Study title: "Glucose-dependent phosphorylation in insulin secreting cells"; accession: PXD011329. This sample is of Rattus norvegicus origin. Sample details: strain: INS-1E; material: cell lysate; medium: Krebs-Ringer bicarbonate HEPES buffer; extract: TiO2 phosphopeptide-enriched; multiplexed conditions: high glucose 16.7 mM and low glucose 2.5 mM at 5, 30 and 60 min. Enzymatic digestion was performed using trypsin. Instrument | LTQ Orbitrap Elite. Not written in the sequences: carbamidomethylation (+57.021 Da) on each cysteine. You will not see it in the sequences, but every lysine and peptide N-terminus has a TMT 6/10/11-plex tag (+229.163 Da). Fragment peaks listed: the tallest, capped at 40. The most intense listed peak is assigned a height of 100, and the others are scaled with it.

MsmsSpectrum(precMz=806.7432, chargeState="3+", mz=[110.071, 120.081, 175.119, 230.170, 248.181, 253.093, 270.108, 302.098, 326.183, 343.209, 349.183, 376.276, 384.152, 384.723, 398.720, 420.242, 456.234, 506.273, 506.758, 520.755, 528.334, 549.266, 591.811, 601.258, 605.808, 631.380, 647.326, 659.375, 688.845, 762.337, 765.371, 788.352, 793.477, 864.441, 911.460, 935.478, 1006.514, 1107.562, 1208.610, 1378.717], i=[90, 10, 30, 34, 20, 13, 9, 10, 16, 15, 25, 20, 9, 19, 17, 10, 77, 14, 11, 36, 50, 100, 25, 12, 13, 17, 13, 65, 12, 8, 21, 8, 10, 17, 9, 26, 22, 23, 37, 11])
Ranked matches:
1. ALNMHDEGITTAAVCVYPAR	near certain
Calculated monoisotopic mass: 2417.2034 Da; Precursor mass error: +1.8 ppm; Backbone bonds with an ion: 15 of 19; Protein's organism: Rattus norvegicus; Measured neutral mass: 2417.208 Da
Assigned peaks: 110.071 (Imm-H), 175.119 (y1), 230.170 (intact tag), 253.093 (int(HD)), 302.098 (int(DEG)), 326.183 (y3-NH3), 343.209 (y3), 398.720 (b5++), 456.234 (b6++), 506.273 (y4), 520.755 (b7++), 528.334 (b3), 549.266 (b8++), 605.808 (b9++), 631.380 (a4), 647.326 (b10-H2O++), 659.375 (b4), 765.371 (y6), 864.441 (y7), 911.460 (b6), 935.478 (y8), 1006.514 (y9), 1107.562 (y10), 1208.610 (y11), 1378.717 (y13)